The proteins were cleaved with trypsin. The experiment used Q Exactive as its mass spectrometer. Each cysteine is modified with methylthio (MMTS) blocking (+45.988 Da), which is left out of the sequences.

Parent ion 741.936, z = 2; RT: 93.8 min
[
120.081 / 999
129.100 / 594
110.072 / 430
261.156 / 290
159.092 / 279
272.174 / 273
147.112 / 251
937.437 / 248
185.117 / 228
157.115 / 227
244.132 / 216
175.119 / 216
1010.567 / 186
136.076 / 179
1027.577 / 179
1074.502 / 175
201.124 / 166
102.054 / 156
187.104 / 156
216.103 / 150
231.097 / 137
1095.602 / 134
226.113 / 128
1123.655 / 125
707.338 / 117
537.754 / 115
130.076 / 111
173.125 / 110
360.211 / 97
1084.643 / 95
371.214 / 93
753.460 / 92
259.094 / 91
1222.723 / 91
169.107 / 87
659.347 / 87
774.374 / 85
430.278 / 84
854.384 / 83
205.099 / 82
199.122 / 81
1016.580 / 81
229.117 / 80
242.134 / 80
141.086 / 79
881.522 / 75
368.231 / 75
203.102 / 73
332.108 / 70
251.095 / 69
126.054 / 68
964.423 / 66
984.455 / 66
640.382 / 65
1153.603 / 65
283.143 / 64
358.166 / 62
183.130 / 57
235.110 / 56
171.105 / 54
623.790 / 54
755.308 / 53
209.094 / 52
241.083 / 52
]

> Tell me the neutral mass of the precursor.
That works out to 1481.857 Da: (m/z − 1.00728) × 2.

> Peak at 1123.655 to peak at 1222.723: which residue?
Taking the difference yields 99.068, in agreement with valine (V), residue mass 99.068.

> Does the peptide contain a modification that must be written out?
No reportable modification.

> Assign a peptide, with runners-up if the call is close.
KGNVGLALQELVNK
Match confidence: 99%
Runners-up: nothing close

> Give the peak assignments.
147.11 is y1; 244.13 is y2-NH3; 261.16 is y2; 272.17 is a3; 283.14 is b3-NH3; 368.23 is b8-H2O(2+); 640.38 is b7; 753.46 is b8; 881.52 is b9; 1010.57 is b10; 1084.64 is y10; 1123.66 is b11; 1222.72 is b12

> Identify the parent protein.
Complex I assembly factor ACAD9, mitochondrial (RCJMB04_20f2, Q5ZJ68), residues 449 to 462 (not unique: other genes encoding it, 1).

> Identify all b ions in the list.
b7, b8, b9, b10, b11 and b12.

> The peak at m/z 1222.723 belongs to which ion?
That peak, m/z 1222.723, is b12: the first 12 residues (KGNVGLALQELV), charge 1+.

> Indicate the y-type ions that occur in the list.
y1, y2 and y10.